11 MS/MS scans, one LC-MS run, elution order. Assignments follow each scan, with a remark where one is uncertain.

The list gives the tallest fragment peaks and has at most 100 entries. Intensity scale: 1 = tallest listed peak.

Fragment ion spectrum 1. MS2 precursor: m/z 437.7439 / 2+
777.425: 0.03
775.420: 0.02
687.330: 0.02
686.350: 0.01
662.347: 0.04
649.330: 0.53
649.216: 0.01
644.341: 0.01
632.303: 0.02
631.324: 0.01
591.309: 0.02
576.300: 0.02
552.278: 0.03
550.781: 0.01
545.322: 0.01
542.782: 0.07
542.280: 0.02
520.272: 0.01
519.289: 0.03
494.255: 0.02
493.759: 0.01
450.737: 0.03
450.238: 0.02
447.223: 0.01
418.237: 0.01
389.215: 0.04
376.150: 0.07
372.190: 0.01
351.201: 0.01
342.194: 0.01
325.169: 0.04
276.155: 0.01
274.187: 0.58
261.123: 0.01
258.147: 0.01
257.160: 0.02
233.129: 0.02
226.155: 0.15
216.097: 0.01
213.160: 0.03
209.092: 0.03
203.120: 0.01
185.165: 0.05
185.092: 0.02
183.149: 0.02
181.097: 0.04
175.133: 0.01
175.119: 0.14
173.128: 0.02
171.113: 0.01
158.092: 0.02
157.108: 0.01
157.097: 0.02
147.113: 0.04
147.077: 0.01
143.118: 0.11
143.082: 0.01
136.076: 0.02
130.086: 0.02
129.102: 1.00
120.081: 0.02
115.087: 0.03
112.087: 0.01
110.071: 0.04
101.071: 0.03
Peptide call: PKPYDVR
P(correct): 99%
Calculated monoisotopic mass: 873.4709 Da; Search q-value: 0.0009; Protein's organism: Chlamydomonas reinhardtii; Order not fixed by the main ion series: none
Matched peaks: 175.119 (y1); 274.187 (y2); 389.215 (y3); 552.278 (y4); 649.330 (y5); 325.169 (y5++); 777.425 (y6); 226.155 (b2); 157.108 (y1-H2O); 158.092 (y1-NH3); 257.160 (y2-NH3); 372.190 (y3-NH3); 631.324 (y5-H2O); 632.303 (y5-NH3); 233.129 (PY-CO internal); 261.123 (PY internal); 376.150 (PYD internal); 112.087 (imm R-NH3); 136.076 (imm Y)

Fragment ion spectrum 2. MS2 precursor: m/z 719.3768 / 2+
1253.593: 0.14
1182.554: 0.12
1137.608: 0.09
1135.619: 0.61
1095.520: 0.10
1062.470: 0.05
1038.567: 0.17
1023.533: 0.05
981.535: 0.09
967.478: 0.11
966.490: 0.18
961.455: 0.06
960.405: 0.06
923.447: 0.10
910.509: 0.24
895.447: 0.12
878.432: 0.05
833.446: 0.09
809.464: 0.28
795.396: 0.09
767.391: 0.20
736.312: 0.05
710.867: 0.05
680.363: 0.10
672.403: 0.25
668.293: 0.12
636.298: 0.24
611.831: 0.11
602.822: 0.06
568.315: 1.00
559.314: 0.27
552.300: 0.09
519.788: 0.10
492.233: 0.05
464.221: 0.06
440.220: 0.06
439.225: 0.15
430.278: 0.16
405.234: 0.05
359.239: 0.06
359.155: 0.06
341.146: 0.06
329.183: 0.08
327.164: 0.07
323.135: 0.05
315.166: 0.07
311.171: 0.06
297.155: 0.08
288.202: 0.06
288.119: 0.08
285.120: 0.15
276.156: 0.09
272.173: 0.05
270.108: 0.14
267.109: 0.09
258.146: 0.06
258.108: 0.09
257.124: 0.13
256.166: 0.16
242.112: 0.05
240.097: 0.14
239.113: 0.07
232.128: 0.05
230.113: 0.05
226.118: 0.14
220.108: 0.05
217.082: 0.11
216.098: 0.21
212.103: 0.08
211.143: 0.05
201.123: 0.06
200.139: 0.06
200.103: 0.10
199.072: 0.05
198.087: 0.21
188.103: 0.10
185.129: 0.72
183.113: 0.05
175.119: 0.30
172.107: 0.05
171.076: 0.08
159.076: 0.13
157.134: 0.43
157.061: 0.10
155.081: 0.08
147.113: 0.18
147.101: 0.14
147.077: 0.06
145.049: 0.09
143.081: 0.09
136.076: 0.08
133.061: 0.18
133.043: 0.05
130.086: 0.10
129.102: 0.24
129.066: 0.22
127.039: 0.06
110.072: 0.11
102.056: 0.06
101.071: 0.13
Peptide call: AGSSPGATHLEAALR
P(correct): 99%
Calculated monoisotopic mass: 1436.7372 Da; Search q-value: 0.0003; Protein's organism: Chlamydomonas reinhardtii; Order not fixed by the main ion series: A1-G2
Matched peaks: 175.119 (y1); 288.202 (y2); 359.239 (y3); 430.278 (y4); 559.314 (y5); 672.403 (y6); 809.464 (y7); 405.234 (y7++); 910.509 (y8); 981.535 (y9); 1038.567 (y10); 519.788 (y10++); 1135.619 (y11); 568.315 (y11++); 611.831 (y12++); 129.066 (b2); 216.098 (b3); 440.220 (b10++); 602.822 (y12-H2O++); 198.087 (b3-H2O); 285.120 (b4-H2O); 101.071 (a2); 188.103 (a3); 710.867 (precursor-NH3++); 212.103 (GAT-H2O internal); 226.118 (PGA internal); 230.113 (GAT internal); 242.112 (SPG internal); 256.166 (AAL internal); 327.164 (PGAT internal); 464.221 (PGATH internal); 102.056 (imm E); 110.072 (imm H)

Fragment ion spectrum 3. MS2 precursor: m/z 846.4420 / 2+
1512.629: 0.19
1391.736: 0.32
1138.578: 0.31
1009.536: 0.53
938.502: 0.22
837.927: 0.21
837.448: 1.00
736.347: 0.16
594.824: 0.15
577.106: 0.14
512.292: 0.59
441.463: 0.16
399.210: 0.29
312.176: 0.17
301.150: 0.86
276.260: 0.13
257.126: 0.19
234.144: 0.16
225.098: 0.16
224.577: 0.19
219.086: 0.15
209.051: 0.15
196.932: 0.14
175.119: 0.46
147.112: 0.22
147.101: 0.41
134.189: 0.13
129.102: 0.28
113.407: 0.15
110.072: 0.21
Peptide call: KGN[Deamidated]GPVEATPIDISHR
P(correct): 90%
Calculated monoisotopic mass: 1690.8638 Da; Order not fixed by the main ion series: K1-N3, G4-V6, P10-D12
Matched peaks: 175.119 (y1); 312.176 (y2); 399.210 (y3); 512.292 (y4); 837.448 (y7); 938.502 (y8); 1009.536 (y9); 1138.578 (y10); 1391.736 (y13); 301.150 (b3); 837.927 (precursor-NH3++); 225.098 (SH internal); 110.072 (imm H)

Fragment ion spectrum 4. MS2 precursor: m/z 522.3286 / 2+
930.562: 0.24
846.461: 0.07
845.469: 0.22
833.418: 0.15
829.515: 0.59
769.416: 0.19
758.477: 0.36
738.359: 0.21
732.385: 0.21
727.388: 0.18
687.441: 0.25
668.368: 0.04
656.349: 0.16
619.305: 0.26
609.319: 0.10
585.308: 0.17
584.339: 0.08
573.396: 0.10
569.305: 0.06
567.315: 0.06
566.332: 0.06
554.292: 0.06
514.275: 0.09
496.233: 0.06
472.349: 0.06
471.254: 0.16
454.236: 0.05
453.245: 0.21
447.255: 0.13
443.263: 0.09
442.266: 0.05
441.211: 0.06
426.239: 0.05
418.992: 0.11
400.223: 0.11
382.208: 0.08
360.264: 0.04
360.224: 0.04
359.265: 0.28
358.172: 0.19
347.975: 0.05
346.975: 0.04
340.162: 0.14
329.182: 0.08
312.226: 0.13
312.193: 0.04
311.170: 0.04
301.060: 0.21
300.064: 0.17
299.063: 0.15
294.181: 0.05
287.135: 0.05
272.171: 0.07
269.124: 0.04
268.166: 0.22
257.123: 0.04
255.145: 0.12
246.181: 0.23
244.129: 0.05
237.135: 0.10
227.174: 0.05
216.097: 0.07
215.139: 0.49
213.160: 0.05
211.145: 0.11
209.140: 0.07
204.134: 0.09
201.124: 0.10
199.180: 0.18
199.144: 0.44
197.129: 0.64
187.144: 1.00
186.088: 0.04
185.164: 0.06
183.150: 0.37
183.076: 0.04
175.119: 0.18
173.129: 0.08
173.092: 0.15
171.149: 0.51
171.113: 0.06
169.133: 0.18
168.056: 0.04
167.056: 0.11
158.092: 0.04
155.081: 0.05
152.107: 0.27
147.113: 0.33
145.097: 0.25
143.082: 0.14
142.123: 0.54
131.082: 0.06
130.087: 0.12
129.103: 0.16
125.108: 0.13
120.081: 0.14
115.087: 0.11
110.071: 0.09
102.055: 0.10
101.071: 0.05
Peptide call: LTAANTIIVK
P(correct): 99%
Calculated monoisotopic mass: 1042.6386 Da; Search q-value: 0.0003; Order not fixed by the main ion series: none
Matched peaks: 147.113 (y1); 246.181 (y2); 359.265 (y3); 472.349 (y4); 573.396 (y5); 687.441 (y6); 758.477 (y7); 829.515 (y8); 930.562 (y9); 215.139 (b2); 471.254 (b5); 129.103 (y1-H2O); 130.087 (y1-NH3); 197.129 (b2-H2O); 268.166 (b3-H2O); 453.245 (b5-H2O); 554.292 (b6-H2O); 668.368 (b7-NH3); 187.144 (a2); 443.263 (a5); 244.129 (TAA internal); 257.123 (AAN internal); 269.124 (ANT-H2O internal); 287.135 (ANT internal); 311.170 (NTI-H2O internal); 329.182 (NTI internal); 358.172 (TAAN internal); 400.223 (ANTI internal); 442.266 (NTII internal)

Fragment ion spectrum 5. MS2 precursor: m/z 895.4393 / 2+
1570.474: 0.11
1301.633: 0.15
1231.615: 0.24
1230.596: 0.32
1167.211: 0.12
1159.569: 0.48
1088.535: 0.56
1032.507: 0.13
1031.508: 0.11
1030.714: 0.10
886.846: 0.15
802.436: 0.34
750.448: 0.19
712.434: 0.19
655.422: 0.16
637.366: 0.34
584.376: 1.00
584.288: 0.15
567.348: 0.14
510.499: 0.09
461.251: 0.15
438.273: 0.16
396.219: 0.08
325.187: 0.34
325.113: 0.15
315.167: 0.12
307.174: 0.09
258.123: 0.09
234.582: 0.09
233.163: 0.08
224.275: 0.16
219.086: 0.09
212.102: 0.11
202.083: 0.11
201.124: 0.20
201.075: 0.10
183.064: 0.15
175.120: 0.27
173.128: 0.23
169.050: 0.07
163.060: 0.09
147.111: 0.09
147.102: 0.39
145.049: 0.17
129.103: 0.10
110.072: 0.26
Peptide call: SLNSSAAAGGGDSGLLQER
P(correct): 99%
Calculated monoisotopic mass: 1788.8602 Da; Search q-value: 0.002; Protein's organism: Chlamydomonas reinhardtii; Order not fixed by the main ion series: S1-L2, G10-D12, S13-E18
Matched peaks: 175.120 (y1); 802.436 (y7); 1031.508 (y10); 1088.535 (y11); 1159.569 (y12); 1230.596 (y13); 1301.633 (y14); 201.124 (b2); 315.167 (b3); 173.128 (a2); 1032.507 (y10 isotope)

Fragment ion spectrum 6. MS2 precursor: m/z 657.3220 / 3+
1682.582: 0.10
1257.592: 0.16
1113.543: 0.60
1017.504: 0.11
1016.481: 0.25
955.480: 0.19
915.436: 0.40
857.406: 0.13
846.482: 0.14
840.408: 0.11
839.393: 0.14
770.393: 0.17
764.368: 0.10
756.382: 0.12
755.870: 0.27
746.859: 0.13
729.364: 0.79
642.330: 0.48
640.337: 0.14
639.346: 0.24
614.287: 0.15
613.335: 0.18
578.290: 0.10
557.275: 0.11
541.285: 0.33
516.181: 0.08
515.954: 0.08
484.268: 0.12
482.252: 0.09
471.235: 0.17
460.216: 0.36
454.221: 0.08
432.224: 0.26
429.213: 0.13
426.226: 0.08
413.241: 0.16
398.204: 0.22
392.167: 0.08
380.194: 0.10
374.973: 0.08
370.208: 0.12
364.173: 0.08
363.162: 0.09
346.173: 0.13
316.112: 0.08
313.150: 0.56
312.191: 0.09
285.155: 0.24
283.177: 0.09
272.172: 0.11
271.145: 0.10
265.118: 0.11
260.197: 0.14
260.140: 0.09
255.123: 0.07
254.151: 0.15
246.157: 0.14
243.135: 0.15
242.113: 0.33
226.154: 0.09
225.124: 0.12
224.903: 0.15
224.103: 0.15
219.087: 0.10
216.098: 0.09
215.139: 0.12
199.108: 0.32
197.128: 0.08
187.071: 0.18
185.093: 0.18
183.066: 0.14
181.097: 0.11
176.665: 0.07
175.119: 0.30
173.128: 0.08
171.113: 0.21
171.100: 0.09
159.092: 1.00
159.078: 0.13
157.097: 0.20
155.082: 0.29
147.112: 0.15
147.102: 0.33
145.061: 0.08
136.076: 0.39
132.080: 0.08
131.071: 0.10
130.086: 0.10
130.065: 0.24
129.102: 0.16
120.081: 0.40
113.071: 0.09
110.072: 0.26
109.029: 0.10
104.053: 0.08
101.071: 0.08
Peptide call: PSGAFPGVGSPTWSTGTHAR
P(correct): 99%
Calculated monoisotopic mass: 1968.9442 Da; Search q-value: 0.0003; Protein's organism: Chlamydomonas reinhardtii; Order not fixed by the main ion series: P1-S2, T17-H18
Matched peaks: 175.119 (y1); 246.157 (y2); 484.268 (y4); 541.285 (y5); 271.145 (y5++); 642.330 (y6); 729.364 (y7); 915.436 (y8); 1016.481 (y9); 1113.543 (y10); 1257.592 (y12); 755.870 (y15++); 185.093 (b2); 242.113 (b3); 313.150 (b4); 460.216 (b5); 557.275 (b6); 614.287 (b7); 770.393 (b9); 857.406 (b10); 746.859 (y15-H2O++); 224.103 (b3-H2O); 839.393 (b10-H2O); 157.097 (a2); 285.155 (a4); 432.224 (a5); 145.061 (SG internal); 155.082 (PG internal); 159.078 (TG internal); 171.113 (PT-CO internal); 181.097 (PT-H2O internal); 199.108 (PT internal); 216.098 (SGA internal); 254.151 (PGV internal); 398.204 (PGVGS internal); 110.072 (imm H); 120.081 (imm F); 159.092 (imm W)

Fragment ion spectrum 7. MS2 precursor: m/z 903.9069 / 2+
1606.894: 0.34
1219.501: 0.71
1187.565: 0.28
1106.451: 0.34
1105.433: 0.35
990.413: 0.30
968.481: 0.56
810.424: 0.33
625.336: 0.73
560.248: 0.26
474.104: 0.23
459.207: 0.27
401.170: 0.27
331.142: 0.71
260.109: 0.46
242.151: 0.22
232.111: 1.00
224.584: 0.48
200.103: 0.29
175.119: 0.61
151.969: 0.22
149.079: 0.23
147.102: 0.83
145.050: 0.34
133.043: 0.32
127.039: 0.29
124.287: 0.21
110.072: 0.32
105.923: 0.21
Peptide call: C[Carbamidomethyl]VAASVLDAGGGSYC[Carbamidomethyl]YR isolated at M+1
P(correct): 75%
Matched peaks: 175.119 (y1); 990.413 (y9); 1105.433 (y10); 260.109 (b2); 331.142 (b3); 133.043 (a1); 232.111 (a2); 242.151 (VAA internal)

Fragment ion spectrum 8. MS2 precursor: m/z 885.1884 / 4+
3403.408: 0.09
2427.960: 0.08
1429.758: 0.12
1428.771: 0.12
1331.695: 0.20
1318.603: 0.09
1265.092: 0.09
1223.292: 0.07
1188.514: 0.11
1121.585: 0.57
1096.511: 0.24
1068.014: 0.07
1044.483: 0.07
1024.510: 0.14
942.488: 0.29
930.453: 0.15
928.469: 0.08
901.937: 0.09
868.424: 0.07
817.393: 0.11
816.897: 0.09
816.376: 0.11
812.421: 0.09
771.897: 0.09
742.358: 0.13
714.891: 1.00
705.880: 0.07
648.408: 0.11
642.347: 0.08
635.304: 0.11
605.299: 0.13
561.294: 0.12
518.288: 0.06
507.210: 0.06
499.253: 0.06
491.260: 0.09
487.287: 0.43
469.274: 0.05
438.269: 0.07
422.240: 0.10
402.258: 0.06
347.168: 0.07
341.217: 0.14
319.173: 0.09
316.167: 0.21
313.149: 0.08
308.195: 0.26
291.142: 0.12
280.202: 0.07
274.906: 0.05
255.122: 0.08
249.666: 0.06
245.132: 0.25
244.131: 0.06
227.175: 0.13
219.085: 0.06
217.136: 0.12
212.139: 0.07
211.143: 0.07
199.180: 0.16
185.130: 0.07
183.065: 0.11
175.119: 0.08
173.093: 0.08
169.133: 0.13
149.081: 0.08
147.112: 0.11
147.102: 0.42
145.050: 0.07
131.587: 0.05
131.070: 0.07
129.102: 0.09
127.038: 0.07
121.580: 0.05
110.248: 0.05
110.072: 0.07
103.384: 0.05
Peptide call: LMAISAATAAAGGSTAGSSTGGLSAN[Deamidated]QSTTSLHNTASGR isolated at M+1
P(correct): 70%
Alternative assignments: LMAISAATAAAGGSTAGSSTGGLSANQ[Deamidated]STTSLHNTASGR isolated at M+1 [20%]
Protein's organism: Chlamydomonas reinhardtii
Matched peaks, taking the likeliest candidate: 175.119 (y1); 319.173 (y3); 491.260 (y5); 605.299 (y6); 742.358 (y7); 942.488 (y9); 816.897 (y16++); 901.937 (y18++); 930.453 (y19++); 1068.014 (y22++); 1096.511 (y23++); 1318.603 (y29++); 245.132 (b2); 316.167 (b3); 812.421 (b9-H2O); 217.136 (a2); 244.131 (AAT internal); 110.072 (imm H); 817.393 (y16++ isotope)

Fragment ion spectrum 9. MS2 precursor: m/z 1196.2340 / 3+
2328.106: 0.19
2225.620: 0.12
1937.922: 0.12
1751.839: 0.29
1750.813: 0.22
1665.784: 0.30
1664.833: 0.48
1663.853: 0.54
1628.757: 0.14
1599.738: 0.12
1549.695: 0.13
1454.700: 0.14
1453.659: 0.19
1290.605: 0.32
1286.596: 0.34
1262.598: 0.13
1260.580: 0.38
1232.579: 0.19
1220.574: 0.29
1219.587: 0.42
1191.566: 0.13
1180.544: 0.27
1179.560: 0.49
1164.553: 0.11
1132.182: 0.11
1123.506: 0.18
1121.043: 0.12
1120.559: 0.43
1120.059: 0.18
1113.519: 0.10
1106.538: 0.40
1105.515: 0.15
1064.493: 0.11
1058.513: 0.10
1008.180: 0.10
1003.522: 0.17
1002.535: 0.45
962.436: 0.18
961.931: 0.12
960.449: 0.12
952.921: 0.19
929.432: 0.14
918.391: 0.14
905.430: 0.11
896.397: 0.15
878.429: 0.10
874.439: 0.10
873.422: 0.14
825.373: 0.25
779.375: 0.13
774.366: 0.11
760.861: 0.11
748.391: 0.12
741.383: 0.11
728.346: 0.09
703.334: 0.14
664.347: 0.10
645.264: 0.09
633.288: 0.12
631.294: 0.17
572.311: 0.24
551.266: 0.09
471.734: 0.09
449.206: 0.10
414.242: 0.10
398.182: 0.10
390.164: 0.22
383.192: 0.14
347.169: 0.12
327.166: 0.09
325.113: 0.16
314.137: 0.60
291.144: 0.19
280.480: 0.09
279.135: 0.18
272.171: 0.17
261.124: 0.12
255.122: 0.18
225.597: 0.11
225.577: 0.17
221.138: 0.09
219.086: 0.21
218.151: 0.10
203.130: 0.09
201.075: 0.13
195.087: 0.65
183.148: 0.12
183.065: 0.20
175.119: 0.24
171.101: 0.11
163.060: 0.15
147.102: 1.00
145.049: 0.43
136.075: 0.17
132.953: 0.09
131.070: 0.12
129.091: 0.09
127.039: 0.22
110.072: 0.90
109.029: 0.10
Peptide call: HGHGTAAAAVSYHPYEWSPLYAGC[Carbamidomethyl]PVAYGTAAPR isolated at M+1
P(correct): 99%
Calculated monoisotopic mass: 3584.6684 Da; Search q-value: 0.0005; Protein's organism: Chlamydomonas reinhardtii; Order not fixed by the main ion series: H1-G2, H3-A8, P14-Y15, W17-S18, P19-Y21, G23-C24, P25-Y28, G29-T30
Matched peaks: 175.119 (y1); 272.171 (y2); 414.242 (y4); 572.311 (y6); 1002.535 (y10); 1219.587 (y12); 1290.605 (y13); 1663.853 (y16); 195.087 (b2); 703.334 (b8); 774.366 (b9); 873.422 (b10); 960.449 (b11); 1123.506 (b12); 1260.580 (b13); 760.861 (b15++); 825.373 (b16++); 961.931 (b18++); 314.137 (b3-H2O); 471.734 (b11-H2O++); 1105.515 (b12-H2O); 952.921 (b18-H2O++); 390.164 (PYE internal); 398.182 (YHP internal); 110.072 (imm H); 136.075 (imm Y); 962.436 (b18++ isotope)

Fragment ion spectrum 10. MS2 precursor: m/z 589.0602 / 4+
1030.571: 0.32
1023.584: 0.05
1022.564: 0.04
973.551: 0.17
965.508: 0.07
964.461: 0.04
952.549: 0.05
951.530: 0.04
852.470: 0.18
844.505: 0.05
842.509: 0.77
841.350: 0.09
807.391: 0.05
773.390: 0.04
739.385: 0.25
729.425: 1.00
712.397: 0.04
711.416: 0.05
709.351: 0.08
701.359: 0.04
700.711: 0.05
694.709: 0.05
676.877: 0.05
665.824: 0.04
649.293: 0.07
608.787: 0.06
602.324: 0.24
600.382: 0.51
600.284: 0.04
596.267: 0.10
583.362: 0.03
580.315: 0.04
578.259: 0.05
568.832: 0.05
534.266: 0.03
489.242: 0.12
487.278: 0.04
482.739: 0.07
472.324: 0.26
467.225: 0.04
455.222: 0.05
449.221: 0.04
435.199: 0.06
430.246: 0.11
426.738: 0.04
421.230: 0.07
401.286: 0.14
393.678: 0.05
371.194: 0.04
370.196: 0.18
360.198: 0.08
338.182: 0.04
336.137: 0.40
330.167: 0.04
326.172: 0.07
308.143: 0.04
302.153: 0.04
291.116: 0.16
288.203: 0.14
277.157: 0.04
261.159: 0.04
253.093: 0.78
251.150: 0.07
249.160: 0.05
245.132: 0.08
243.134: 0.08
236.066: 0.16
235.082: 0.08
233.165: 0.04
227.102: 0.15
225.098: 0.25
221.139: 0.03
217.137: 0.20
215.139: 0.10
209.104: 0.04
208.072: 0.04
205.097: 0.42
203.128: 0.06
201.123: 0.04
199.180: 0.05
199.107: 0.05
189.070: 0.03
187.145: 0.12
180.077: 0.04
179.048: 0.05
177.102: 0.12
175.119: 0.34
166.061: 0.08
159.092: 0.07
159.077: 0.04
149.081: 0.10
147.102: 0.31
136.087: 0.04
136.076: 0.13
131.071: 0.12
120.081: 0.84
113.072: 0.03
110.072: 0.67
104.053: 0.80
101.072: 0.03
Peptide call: DHPEVAHTLTDLAVLHLEQGR isolated at M+2
P(correct): 99%
Calculated monoisotopic mass: 2350.2030 Da; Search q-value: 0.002; Protein's organism: Chlamydomonas reinhardtii; Order not fixed by the main ion series: D1-H2, P3-V5, T8-D11, Q19-G20
Matched peaks: 175.119 (y1); 360.198 (y3); 489.242 (y4); 602.324 (y5); 739.385 (y6); 370.196 (y6++); 852.470 (y7); 426.738 (y7++); 951.530 (y8); 1022.564 (y9); 253.093 (b2); 578.259 (b5); 649.293 (b6); 393.678 (b7++); 608.787 (b11++); 235.082 (b2-H2O); 435.199 (b8-H2O++); 225.098 (a2); 326.172 (PEV internal); 330.167 (LTD internal); 371.194 (LEQ internal); 534.266 (PEVAH internal); 101.072 (imm Q); 110.072 (imm H)

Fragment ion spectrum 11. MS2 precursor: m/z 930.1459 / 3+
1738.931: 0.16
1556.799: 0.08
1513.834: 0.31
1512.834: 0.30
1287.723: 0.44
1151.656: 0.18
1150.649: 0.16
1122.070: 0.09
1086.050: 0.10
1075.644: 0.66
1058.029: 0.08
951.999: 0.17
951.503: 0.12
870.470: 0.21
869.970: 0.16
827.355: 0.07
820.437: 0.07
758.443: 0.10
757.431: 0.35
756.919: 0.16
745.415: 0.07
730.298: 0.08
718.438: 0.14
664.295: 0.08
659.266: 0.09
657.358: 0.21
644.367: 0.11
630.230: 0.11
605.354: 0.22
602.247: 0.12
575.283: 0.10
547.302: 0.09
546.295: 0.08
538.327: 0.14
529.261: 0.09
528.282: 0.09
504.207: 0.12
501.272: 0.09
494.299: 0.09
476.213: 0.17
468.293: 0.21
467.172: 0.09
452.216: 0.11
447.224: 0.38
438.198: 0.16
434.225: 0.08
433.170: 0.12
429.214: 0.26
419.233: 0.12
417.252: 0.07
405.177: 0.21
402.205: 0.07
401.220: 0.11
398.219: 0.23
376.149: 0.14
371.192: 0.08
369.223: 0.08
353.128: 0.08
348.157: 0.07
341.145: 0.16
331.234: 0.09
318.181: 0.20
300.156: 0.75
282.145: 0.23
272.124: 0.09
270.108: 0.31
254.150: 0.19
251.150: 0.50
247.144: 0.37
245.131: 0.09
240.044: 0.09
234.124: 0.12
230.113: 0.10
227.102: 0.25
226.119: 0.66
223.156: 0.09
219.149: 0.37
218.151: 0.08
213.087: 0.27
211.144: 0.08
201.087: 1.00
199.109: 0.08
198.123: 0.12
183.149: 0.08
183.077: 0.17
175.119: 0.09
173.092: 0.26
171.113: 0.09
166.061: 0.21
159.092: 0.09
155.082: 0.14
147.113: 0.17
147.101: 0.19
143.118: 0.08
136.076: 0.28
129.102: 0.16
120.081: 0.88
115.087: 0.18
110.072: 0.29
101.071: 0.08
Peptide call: EAVFVAGPDYPEPQPDPFLLHHLAK isolated at M+1
P(correct): 99%
Calculated monoisotopic mass: 2786.4068 Da; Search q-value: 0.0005; Protein's organism: Chlamydomonas reinhardtii; Order not fixed by the main ion series: E1-A2, G7-D9, P11-E12, P13-Q14, P15-D16, P17-L19
Matched peaks: 147.113 (y1); 218.151 (y2); 331.234 (y3); 468.293 (y4); 605.354 (y5); 718.438 (y6); 1075.644 (y9); 538.327 (y9++); 1287.723 (y11); 644.367 (y11++); 1512.834 (y13); 756.919 (y13++); 1738.931 (y15); 869.970 (y15++); 951.503 (y16++); 1086.050 (y19++); 201.087 (b2); 300.156 (b3); 447.224 (b4); 546.295 (b5); 129.102 (y1-H2O); 183.077 (b2-H2O); 282.145 (b3-H2O); 429.214 (b4-H2O); 528.282 (b5-H2O); 173.092 (a2); 419.233 (a4); 143.118 (AV-CO internal); 155.082 (GP internal); 171.113 (AV internal); 198.123 (PQ-CO internal); 199.109 (PE-CO internal); 213.087 (PD internal); 219.149 (VF-CO internal); 223.156 (LH-CO internal); 226.119 (PQ internal); 227.102 (PE internal); 245.131 (PF internal); 247.144 (VF internal); 251.150 (LH internal); 270.108 (GPD internal); 318.181 (AVF internal); 341.145 (QPD internal); 376.149 (PDY internal); 417.252 (AVFV internal); 433.170 (GPDY internal); 438.198 (PQPD internal); 452.216 (PEPQ internal); 602.247 (PDYPE internal); 664.295 (PEPQPD internal); 745.415 (PFLLHH internal); 101.071 (imm Q); 110.072 (imm H); 120.081 (imm F); 136.076 (imm Y); 547.302 (b5 isotope); 870.470 (y15++ isotope); 951.999 (y16++ isotope); 1513.834 (y13 isotope)

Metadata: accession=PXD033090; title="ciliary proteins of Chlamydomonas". Sample: Chlamydomonas reinhardtii. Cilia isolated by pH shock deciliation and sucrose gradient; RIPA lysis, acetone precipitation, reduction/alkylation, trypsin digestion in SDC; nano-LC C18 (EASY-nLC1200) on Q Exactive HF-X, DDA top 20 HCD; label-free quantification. Digestion of the proteins employed trypsin. How were the ions fragmented? By HCD.